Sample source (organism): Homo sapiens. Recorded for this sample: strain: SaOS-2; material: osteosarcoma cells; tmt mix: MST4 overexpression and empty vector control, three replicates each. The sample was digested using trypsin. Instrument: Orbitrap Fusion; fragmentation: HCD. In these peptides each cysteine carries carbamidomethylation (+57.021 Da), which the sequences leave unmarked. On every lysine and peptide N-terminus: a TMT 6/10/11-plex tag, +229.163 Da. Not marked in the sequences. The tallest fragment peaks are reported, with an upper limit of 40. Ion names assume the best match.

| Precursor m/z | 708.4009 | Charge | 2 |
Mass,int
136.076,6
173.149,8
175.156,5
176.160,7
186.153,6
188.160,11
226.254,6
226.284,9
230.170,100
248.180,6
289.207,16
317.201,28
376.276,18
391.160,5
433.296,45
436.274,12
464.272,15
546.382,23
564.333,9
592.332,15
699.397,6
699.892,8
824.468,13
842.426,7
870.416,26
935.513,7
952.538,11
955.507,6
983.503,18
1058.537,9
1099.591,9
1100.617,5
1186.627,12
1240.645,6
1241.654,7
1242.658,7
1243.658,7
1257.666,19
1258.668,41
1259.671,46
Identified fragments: 376.276 (y1); 433.296 (y2); 546.382 (y3); 824.468 (y5); 952.538 (y6); 1099.591 (y7); 317.201 (b1); 464.272 (b2); 592.332 (b3); 870.416 (b5); 983.503 (b6); 935.513 (y6-NH3); 289.207 (a1); 436.274 (a2); 564.333 (a3); 842.426 (a5); 955.507 (a6); 699.397 (prec-H2O(2+)); 699.892 (prec-NH3(2+)); 391.160 (int. FQD); 136.076 (immonium Y); 230.170 (cleaved tag)
Ranking: {"SFQDYLGK": "99%"}
Elemental formula: C60[13C]8H104N12[15N]2O18
Precursor error: +0.7 ppm
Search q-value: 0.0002
Taxon: Homo sapiens
Observed mass: 1414.787 Da
Stretches of unproven order: D4-Y5